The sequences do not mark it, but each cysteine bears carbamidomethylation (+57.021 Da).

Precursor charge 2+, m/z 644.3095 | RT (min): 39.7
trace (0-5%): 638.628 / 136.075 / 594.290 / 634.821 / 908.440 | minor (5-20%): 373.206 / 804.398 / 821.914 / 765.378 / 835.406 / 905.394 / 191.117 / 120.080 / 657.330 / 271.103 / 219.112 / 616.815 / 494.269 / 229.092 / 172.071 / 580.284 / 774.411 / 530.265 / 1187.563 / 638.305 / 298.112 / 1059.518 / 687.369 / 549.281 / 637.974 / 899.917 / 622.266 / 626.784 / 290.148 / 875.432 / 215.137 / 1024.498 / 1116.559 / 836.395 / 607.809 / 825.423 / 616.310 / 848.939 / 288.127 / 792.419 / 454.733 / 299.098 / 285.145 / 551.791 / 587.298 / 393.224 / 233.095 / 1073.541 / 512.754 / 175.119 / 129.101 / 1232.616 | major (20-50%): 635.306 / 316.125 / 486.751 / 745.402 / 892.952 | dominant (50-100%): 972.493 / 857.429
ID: NGGSPAFYTAFR, 0.99
Modifications: none
Elemental formula: C59H82N16O17
Calculated monoisotopic mass: 1286.6044 Da
Precursor neutral mass: 1286.604 Da
Stretches of unproven order: A10-F11
Fragment assignments:
175.119 y1
393.224 y3
494.269 y4
657.330 y5
804.398 y6
875.432 y7
972.493 y8
486.751 y8(2+)
1059.518 y9
530.265 y9(2+)
1116.559 y10
587.298 y11(2+)
172.071 b2
229.092 b3
316.125 b4
857.429 y7-18
298.112 b4-18
299.098 b4-17
288.127 a4
635.306 parent-18(2+)
191.117 AF-28 internal
219.112 AF internal
120.080 imm F
136.075 imm Y

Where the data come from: The spectra were recorded with HCD fragmentation. Source: synthetic peptides.